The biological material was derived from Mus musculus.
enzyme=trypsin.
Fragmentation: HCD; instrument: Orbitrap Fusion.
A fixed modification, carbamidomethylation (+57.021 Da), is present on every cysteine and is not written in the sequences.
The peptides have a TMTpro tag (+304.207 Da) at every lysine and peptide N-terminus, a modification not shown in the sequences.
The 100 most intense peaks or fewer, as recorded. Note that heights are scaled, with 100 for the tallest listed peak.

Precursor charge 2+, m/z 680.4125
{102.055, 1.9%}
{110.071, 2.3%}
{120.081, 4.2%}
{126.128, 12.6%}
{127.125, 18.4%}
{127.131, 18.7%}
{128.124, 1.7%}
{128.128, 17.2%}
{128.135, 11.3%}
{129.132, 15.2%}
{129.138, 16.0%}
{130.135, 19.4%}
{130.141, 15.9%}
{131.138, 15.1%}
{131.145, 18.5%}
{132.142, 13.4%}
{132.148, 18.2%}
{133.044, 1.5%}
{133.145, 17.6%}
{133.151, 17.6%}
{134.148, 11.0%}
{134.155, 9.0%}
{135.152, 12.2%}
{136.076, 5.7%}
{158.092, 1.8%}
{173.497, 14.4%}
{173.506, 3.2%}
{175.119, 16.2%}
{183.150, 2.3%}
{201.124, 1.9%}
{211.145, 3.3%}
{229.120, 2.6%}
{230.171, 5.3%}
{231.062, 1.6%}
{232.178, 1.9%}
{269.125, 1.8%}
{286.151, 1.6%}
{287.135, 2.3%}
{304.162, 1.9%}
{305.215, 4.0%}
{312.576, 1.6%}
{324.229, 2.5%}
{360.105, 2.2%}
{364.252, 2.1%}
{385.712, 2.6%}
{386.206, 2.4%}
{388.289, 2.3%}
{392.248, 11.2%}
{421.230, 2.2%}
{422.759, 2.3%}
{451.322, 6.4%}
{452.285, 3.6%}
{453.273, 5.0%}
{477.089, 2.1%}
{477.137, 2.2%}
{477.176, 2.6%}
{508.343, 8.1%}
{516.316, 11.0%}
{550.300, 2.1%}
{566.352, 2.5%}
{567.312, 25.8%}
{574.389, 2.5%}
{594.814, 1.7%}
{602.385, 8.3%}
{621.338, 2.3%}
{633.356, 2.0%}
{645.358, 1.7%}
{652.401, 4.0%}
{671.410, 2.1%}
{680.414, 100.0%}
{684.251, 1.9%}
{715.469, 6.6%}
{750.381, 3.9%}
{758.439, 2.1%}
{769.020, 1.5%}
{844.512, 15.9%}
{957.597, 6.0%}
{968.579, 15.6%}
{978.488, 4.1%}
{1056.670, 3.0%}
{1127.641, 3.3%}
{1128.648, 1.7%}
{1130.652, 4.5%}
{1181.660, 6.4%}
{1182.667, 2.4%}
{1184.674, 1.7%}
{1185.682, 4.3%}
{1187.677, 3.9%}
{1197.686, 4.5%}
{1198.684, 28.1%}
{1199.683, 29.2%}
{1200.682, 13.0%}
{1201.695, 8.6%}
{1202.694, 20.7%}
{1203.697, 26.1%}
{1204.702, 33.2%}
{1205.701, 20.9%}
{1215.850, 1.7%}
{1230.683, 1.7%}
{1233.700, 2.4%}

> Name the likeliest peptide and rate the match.
SPLLEIVER
Posterior probability: 99%

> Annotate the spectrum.
102.055 -> E immonium; 126.128 -> reporter; 127.125 -> reporter; 127.131 -> reporter; 128.124 -> reporter; 128.128 -> reporter; 128.135 -> reporter; 129.132 -> reporter; 129.138 -> reporter; 130.135 -> reporter; 130.141 -> reporter; 131.138 -> reporter; 131.145 -> reporter; 132.142 -> reporter; 132.148 -> reporter; 133.145 -> reporter; 133.151 -> reporter; 134.148 -> reporter; 134.155 -> reporter; 135.152 -> reporter; 158.092 -> y1-17; 175.119 -> y1; 286.151 -> y2-18; 287.135 -> y2-17; 304.162 -> y2; 305.215 -> tag ion; 324.229 -> PLL internal; 364.252 -> a1; 386.206 -> y3-17; 392.248 -> b1; 453.273 -> PLLE internal; 516.316 -> y4; 566.352 -> PLLEI internal; 574.389 -> a3; 602.385 -> b3; 645.358 -> y5; 671.410 -> precursor-18(2+); 680.414 -> precursor(2+); 715.469 -> b4; 758.439 -> y6; 844.512 -> b5; 957.597 -> b6; 968.579 -> y8; 1056.670 -> b7

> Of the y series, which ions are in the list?
y1, y2, y4, y5, y6 and y8.

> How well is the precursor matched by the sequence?
With a calculated m/z of 680.4120, the error comes to +0.8 ppm.